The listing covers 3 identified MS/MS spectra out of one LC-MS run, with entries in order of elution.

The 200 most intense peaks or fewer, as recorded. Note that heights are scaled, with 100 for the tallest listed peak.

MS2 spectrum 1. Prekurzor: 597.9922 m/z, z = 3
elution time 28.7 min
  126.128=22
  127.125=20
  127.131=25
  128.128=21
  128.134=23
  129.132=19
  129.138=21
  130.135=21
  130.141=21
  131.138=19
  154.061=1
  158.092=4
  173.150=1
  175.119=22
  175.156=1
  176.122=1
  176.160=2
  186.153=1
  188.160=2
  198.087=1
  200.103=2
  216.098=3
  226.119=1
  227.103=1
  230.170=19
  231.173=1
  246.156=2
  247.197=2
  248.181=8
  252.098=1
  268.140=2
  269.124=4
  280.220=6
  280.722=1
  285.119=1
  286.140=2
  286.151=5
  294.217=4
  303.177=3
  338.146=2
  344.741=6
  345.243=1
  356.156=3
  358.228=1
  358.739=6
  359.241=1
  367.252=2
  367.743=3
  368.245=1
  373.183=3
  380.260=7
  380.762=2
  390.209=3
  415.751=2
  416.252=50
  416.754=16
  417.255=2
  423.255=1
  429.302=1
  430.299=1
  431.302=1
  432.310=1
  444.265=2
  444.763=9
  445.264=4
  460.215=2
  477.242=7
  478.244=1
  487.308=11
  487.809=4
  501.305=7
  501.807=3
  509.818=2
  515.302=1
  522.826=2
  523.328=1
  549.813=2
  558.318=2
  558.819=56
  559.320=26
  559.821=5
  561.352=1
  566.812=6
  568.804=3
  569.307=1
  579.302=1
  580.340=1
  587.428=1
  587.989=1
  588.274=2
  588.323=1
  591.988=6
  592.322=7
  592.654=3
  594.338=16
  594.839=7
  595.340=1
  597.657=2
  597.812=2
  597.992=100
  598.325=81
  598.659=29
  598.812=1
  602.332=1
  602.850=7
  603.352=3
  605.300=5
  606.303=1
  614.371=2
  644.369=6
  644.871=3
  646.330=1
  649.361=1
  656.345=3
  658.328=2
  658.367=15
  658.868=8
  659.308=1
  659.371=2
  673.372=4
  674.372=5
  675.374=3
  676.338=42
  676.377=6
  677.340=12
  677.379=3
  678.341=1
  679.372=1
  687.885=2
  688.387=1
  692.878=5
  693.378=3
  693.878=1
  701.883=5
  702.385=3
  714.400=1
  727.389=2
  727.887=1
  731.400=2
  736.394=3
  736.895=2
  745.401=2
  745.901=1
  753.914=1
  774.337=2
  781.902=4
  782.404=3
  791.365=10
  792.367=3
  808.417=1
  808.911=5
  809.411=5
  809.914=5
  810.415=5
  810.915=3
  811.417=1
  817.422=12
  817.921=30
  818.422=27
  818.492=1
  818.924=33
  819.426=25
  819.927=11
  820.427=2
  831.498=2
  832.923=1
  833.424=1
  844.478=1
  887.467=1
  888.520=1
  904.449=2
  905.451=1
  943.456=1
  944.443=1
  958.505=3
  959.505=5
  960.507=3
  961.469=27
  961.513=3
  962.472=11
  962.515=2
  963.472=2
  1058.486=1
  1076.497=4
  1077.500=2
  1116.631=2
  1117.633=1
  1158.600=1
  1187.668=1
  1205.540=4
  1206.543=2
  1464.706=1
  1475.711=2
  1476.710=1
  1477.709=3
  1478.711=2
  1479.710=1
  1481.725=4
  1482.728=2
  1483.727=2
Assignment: (tmt)-K(tmt)EDGLDAQSSQR (very strong)
Matched intensity: 70%
Bonds covered: 11 of 11
Species: Drosophila melanogaster
Neutral mass: 1790.955 Da
Interpreted peaks: 126.128 reporter, 127.125 reporter, 127.131 reporter, 128.128 reporter, 128.134 reporter, 129.132 reporter, 129.138 reporter, 130.135 reporter, 130.141 reporter, 131.138 reporter, 158.092 y1-NH3, 175.119 y1, 176.122 y1 isotope, 198.087 internal-QS-H2O, 200.103 internal-AQ, 216.098 internal-QS, 230.170 whole tag, 231.173 whole tag isotope, 286.140 internal-DGL, 286.151 y2-NH3, 294.217 b1++, 303.177 y2, 358.739 b2++, 359.241 b2++ isotope, 373.183 y3-NH3, 390.209 y3, 416.252 b3++, 416.754 b3++ isotope, 417.255 b3++ 2nd isotope, 444.763 b4++, 445.264 b4++ isotope, 460.215 y4-NH3, 477.242 y4, 478.244 y4 isotope, 501.305 b5++, 501.807 b5++ isotope, 549.813 b6-H2O++, 558.819 b6++, 559.320 b6++ isotope, 559.821 b6++ 2nd isotope, 587.428 b1, 588.274 y5-NH3, 591.988 prec-H2O+++, 592.322 prec-H2O+++ isotope, 592.654 prec-H2O+++ 2nd isotope, 594.338 b7++, 594.839 b7++ isotope, 595.340 b7++ 2nd isotope, 597.992 prec+++, 598.325 prec+++ isotope, 598.659 prec+++ 2nd isotope, 605.300 y5, 606.303 y5 isotope, 649.361 b8-H2O++, 658.328 y6-H2O, 658.367 b8++, 658.868 b8++ isotope, 659.308 y6-NH3, 659.371 b8++ 2nd isotope, 676.338 y6, 677.340 y6 isotope, 678.341 y6 2nd isotope, 692.878 b9-H2O++, 693.378 b9-H2O++ isotope, 693.878 b9-H2O++ 2nd isotope, 701.883 b9++, 702.385 b9++ isotope, 736.394 b10-H2O++, 736.895 b10-H2O++ isotope, 745.401 b10++, 745.901 b10++ isotope, 774.337 y7-NH3, 791.365 y7, 792.367 y7 isotope, 831.498 b3, 888.520 b4, 904.449 y8, 905.451 y8 isotope, 943.456 y9-H2O, 944.443 y9-NH3, 961.469 y9, 962.472 y9 isotope, 963.472 y9 2nd isotope, 1058.486 y10-H2O, 1076.497 y10, 1077.500 y10 isotope, 1116.631 b6, 1117.633 b6 isotope, 1187.668 b7, 1205.540 y11, 1206.543 y11 isotope

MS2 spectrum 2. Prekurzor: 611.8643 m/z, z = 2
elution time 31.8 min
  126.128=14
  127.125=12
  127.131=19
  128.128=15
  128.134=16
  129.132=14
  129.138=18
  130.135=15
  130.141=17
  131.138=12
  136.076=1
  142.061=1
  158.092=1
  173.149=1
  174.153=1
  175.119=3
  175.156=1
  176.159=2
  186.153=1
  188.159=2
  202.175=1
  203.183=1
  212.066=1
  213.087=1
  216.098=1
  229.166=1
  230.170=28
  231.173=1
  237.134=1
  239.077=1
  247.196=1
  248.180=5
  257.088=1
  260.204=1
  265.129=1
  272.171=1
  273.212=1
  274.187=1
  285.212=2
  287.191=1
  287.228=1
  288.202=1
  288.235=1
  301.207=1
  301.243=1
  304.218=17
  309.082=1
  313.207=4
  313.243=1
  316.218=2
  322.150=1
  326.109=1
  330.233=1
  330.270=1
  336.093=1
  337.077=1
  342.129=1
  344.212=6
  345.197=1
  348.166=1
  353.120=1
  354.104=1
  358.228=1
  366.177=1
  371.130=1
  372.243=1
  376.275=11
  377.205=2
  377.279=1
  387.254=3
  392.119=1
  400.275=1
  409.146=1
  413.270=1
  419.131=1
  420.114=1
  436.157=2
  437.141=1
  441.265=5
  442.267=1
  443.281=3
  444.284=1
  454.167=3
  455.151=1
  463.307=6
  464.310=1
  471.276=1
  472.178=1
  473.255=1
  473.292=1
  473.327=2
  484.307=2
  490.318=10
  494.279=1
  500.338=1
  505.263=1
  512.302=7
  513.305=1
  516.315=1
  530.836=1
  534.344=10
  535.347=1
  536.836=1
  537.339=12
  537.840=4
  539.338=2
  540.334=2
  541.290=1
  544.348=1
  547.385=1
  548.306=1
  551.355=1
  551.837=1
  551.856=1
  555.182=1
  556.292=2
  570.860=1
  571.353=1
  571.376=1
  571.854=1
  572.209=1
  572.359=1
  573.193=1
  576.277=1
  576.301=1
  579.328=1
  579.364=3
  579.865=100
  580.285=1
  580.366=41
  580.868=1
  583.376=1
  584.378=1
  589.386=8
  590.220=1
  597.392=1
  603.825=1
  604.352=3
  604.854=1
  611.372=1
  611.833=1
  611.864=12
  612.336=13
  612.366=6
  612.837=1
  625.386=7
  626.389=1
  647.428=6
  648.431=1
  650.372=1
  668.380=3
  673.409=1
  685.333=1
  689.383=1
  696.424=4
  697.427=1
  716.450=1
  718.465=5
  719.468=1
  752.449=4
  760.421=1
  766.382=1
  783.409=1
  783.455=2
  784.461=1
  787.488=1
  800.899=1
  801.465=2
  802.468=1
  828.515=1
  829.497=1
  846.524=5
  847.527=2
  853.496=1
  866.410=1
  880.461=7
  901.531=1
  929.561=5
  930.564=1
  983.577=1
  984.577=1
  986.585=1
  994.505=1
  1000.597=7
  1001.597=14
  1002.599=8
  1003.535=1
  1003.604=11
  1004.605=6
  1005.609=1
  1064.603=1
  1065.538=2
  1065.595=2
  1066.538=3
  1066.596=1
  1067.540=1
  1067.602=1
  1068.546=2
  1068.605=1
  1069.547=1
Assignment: (tmt)-M(ox)QAIASK(tmt) (strong)
Matched intensity: 60%
Bonds covered: 6 of 6
Species: Drosophila melanogaster
Neutral mass: 1221.714 Da
Interpreted peaks: 126.128 reporter, 127.125 reporter, 127.131 reporter, 128.128 reporter, 128.134 reporter, 129.132 reporter, 129.138 reporter, 130.135 reporter, 130.141 reporter, 131.138 reporter, 230.170 whole tag, 231.173 whole tag isotope, 376.275 y1, 377.205 b1, 377.279 y1 isotope, 441.265 b2-CH4SO, 442.267 b2-CH4SO isotope, 463.307 y2, 464.310 y2 isotope, 505.263 b2, 512.302 b3-CH4SO, 513.305 b3-CH4SO isotope, 534.344 y3, 535.347 y3 isotope, 548.306 a3, 576.301 b3, 579.865 prec-CH4SO++, 580.366 prec-CH4SO++ isotope, 580.868 prec-CH4SO++ 2nd isotope, 611.864 prec++, 612.366 prec++ isotope, 625.386 b4-CH4SO, 626.389 b4-CH4SO isotope, 647.428 y4, 648.431 y4 isotope, 689.383 b4, 696.424 b5-CH4SO, 697.427 b5-CH4SO isotope, 718.465 y5, 719.468 y5 isotope, 760.421 b5, 783.455 b6-CH4SO, 784.461 b6-CH4SO isotope, 828.515 y6-H2O, 829.497 y6-NH3, 846.524 y6, 847.527 y6 isotope

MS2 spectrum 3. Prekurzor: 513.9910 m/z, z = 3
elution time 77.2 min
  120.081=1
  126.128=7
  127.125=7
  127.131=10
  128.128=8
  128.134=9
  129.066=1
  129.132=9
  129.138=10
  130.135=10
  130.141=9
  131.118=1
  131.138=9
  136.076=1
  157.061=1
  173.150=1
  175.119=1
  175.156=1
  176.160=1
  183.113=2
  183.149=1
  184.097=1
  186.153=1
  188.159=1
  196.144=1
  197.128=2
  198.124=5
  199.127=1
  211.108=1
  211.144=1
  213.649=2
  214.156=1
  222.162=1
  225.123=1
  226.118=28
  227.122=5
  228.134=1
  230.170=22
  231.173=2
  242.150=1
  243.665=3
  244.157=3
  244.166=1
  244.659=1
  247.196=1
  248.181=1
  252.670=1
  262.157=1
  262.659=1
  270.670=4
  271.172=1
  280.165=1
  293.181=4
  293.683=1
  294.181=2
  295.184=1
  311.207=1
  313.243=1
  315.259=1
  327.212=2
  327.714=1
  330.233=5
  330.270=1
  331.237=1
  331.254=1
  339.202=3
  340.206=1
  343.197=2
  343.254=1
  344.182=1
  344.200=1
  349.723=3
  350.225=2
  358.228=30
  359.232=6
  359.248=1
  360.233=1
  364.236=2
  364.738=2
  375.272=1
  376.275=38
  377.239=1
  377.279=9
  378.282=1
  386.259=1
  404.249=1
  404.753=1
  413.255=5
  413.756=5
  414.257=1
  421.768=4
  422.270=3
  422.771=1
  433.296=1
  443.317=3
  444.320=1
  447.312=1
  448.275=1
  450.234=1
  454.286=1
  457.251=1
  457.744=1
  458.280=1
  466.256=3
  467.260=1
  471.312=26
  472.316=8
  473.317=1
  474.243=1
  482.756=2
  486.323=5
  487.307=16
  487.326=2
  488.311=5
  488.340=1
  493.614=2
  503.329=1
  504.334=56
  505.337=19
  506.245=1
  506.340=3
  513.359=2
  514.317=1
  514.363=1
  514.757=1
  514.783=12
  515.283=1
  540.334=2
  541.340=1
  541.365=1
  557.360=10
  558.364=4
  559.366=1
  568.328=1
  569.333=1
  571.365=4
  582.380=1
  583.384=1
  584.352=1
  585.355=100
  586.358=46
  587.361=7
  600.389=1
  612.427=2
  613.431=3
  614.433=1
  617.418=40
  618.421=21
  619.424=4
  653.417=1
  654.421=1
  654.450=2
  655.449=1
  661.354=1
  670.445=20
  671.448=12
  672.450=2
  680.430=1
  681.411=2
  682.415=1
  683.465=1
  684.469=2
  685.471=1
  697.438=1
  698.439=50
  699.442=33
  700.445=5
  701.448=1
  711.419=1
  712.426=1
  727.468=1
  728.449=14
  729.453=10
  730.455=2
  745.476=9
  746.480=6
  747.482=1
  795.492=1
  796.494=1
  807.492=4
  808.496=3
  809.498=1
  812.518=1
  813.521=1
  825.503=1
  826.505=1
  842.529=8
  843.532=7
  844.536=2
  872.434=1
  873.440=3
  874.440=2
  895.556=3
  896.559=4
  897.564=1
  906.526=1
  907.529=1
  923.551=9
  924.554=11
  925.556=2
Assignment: (tmt)-QLNLPQIQK(tmt) (very strong)
Matched intensity: 84%
Bonds covered: 8 of 8
Species: Drosophila melanogaster
Neutral mass: 1538.951 Da
Interpreted peaks: 126.128 reporter, 127.125 reporter, 127.131 reporter, 128.128 reporter, 128.134 reporter, 129.132 reporter, 129.138 reporter, 130.135 reporter, 130.141 reporter, 131.138 reporter, 183.149 internal-LP-CO, 198.124 internal-PQ-CO, 199.127 internal-PQ-CO isotope, 211.144 internal-LP, 214.156 internal-QI-CO, 226.118 internal-PQ, 227.122 internal-PQ isotope, 228.134 internal-LN, 230.170 whole tag, 231.173 whole tag isotope, 242.150 internal-QI, 244.157 y2-NH3++, 244.659 y2-NH3++ isotope, 252.670 y2++, 330.233 a1, 331.237 a1 isotope, 339.202 internal-LPQ, 340.206 internal-LPQ isotope, 358.228 b1, 359.232 b1 isotope, 359.248 y1-NH3, 360.233 b1 2nd isotope, 376.275 y1, 377.279 y1 isotope, 378.282 y1 2nd isotope, 413.255 y5-NH3++, 413.756 y5-NH3++ isotope, 414.257 y5-NH3++ 2nd isotope, 421.768 y5++, 422.270 y5++ isotope, 422.771 y5++ 2nd isotope, 443.317 a2, 444.320 a2 isotope, 454.286 b2-NH3, 467.260 internal-PQIQ, 471.312 b2, 472.316 b2 isotope, 473.317 b2 2nd isotope, 486.323 y2-H2O, 487.307 y2-NH3, 487.326 y2-H2O isotope, 488.311 y2-NH3 isotope, 504.334 y2, 505.337 y2 isotope, 506.340 y2 2nd isotope, 557.360 a3, 558.364 a3 isotope, 559.366 a3 2nd isotope, 568.328 b3-NH3, 569.333 b3-NH3 isotope, 585.355 b3, 586.358 b3 isotope, 587.361 b3 2nd isotope, 600.389 y3-NH3, 617.418 y3, 618.421 y3 isotope, 619.424 y3 2nd isotope, 670.445 a4, 671.448 a4 isotope, 672.450 a4 2nd isotope, 680.430 b4-H2O, 681.411 b4-NH3, 682.415 b4-NH3 isotope, 698.439 b4, 699.442 b4 isotope, 700.445 b4 2nd isotope, 701.448 b4 3rd isotope, 727.468 y4-H2O, 728.449 y4-NH3, 729.453 y4-NH3 isotope, 730.455 y4-NH3 2nd isotope, 745.476 y4, 746.480 y4 isotope, 747.482 y4 2nd isotope, 795.492 b5, 796.494 b5 isotope, 825.503 y5-NH3, 826.505 y5-NH3 isotope, 842.529 y5, 843.532 y5 isotope, 844.536 y5 2nd isotope, 895.556 a6, 906.526 b6-NH3, 923.551 b6

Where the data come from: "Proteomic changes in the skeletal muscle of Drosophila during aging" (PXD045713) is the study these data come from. Organism of origin: Drosophila melanogaster. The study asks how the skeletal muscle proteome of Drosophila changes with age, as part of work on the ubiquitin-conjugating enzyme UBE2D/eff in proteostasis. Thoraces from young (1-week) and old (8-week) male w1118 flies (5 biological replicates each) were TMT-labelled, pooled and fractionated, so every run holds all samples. Recorded for this sample: run type: fraction series; strain: w1118; material: thorax (skeletal muscle), male; mixed conditions: age 1 week and 8 weeks; fraction: 6. The enzyme used for digestion was trypsin. Tandem mass spectra were obtained on Orbitrap Fusion by means of HCD fragmentation.